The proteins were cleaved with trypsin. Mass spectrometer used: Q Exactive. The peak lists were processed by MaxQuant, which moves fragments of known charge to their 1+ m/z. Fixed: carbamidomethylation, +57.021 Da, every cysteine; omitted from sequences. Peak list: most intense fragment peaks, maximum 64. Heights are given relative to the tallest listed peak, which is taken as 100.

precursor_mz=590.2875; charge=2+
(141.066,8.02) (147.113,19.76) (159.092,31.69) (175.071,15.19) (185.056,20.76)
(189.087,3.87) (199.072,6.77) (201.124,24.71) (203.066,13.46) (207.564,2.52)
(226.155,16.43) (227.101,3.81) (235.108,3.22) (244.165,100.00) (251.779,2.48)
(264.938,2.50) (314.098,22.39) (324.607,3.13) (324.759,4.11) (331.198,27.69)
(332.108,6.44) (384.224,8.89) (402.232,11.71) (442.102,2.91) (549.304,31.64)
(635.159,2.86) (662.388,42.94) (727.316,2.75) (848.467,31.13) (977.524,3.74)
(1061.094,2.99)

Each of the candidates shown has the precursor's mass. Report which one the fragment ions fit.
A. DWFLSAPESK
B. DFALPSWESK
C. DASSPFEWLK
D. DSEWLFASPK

Option D.

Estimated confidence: 0.99
Labelled peaks: 147.11 y1 | 159.09 immonium W | 175.07 a2 | 185.06 b2-H2O | 203.07 b2 | 226.16 y2-H2O | 244.17 y2 | 314.10 b3-H2O | 331.20 y3 | 332.11 b3 | 384.22 y4-H2O | 402.23 y4 | 549.30 y5 | 662.39 y6 | 848.47 y7